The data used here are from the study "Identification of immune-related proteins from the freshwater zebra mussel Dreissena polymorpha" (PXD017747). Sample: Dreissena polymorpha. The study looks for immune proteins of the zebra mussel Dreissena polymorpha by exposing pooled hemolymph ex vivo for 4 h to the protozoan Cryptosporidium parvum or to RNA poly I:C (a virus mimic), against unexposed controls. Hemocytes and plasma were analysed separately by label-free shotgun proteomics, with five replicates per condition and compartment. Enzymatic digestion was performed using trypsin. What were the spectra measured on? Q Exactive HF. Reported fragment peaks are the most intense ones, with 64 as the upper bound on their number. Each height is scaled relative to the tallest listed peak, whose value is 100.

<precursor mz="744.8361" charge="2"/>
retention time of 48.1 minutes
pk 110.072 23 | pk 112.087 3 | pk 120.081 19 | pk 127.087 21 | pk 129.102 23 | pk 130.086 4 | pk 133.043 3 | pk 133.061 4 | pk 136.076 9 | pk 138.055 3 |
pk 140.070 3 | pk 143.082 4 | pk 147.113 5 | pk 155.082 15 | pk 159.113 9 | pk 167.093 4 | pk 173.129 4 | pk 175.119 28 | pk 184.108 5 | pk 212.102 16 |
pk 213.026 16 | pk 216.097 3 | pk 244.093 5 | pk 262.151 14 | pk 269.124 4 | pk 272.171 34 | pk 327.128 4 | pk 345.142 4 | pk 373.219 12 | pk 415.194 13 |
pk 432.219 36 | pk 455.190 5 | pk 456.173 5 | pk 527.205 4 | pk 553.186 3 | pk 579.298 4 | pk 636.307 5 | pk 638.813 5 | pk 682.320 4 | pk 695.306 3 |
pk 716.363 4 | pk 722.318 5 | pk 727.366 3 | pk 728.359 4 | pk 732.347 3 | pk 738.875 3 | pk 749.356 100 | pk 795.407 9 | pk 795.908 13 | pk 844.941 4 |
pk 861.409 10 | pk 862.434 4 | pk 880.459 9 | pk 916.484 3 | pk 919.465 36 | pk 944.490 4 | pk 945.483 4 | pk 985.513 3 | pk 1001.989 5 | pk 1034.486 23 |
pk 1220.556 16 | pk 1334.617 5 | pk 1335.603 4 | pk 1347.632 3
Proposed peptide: GPNGEDGLP(ox)GFP(ox)GSR [0.75]
Neutral mass: 1487.658 Da
Labelled peaks: 175.119 y1, 262.151 y2, 432.219 y4, 579.298 y5, 636.307 y6, 749.356 y7, 862.434 y8, 919.465 y9, 1034.486 y10, 1220.556 y12, 1334.617 y13, 155.082 b2, 269.124 b3, 455.190 b5, 415.194 y4-NH3, 553.186 b6-NH3, 722.318 b8-H2O, 127.087 a2, 184.108 internal-PN-CO, 212.102 internal-PN, 112.087 Imm-R-NH3, 120.081 Imm-F